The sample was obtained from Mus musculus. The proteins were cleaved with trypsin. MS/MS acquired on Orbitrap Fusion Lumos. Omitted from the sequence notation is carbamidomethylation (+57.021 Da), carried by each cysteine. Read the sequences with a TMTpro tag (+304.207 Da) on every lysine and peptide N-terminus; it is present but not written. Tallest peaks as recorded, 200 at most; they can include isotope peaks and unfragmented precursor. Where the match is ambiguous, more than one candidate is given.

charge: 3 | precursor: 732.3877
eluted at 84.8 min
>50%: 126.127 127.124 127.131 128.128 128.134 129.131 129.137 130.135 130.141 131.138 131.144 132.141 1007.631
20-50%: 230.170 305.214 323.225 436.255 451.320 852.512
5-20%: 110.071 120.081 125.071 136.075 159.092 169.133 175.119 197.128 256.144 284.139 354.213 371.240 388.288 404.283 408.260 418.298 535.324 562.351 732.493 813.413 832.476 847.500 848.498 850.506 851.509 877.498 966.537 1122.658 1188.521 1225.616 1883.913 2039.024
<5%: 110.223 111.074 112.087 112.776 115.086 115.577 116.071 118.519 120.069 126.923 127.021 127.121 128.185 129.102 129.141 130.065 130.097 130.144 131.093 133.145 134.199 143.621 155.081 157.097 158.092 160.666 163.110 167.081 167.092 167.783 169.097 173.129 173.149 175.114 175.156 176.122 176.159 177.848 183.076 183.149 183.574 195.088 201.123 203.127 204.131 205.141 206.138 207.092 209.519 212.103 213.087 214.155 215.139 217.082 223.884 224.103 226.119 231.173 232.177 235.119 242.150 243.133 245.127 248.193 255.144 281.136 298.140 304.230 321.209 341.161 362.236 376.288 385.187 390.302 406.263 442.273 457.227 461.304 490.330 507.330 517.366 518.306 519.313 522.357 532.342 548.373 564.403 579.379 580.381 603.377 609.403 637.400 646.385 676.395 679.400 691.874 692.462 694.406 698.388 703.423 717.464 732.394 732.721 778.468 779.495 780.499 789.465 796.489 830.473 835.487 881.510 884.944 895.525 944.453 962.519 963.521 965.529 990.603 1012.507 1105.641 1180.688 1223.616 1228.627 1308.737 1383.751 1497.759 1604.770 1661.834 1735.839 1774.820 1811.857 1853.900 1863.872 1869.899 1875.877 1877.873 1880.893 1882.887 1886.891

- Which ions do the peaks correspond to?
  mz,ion
175.119,y1
371.240,y3
518.306,y4
1007.631,y6
1122.658,y7
691.874,y9^2
1497.759,y10
436.255,b1
535.324,b2
698.388,b3
813.413,b4
944.453,b5
1188.521,b7
158.092,y1-NH3
354.213,y3-NH3
990.603,y6-NH3
1105.641,y7-NH3
408.260,a1
507.330,a2
637.400,internal-GKF
112.087,imm R-NH3
120.081,imm F
136.075,imm Y
305.214,cleaved tag
126.127,tag reporter
127.121,tag reporter
127.124,tag reporter
127.131,tag reporter
128.128,tag reporter
128.134,tag reporter
129.131,tag reporter
129.137,tag reporter
129.141,tag reporter
130.135,tag reporter
130.141,tag reporter
130.144,tag reporter
131.138,tag reporter
131.144,tag reporter
132.141,tag reporter
133.145,tag reporter
176.122,y1 isotope

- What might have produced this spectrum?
  MVYDMEN(+0.98)GKFPVR
Probability correct: 99%

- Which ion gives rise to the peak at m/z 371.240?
  m/z 371.240 is due to y3, that is, the last 3 residues (PVR), charge 1+.

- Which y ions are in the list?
  y1, y3, y4, y6, y7, y9 and y10.

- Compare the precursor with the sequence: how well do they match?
  The expected m/z is 732.3877, making the error 0.0 ppm.

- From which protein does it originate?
  Nicastrin (Ncstn, P57716), residues 342 to 354.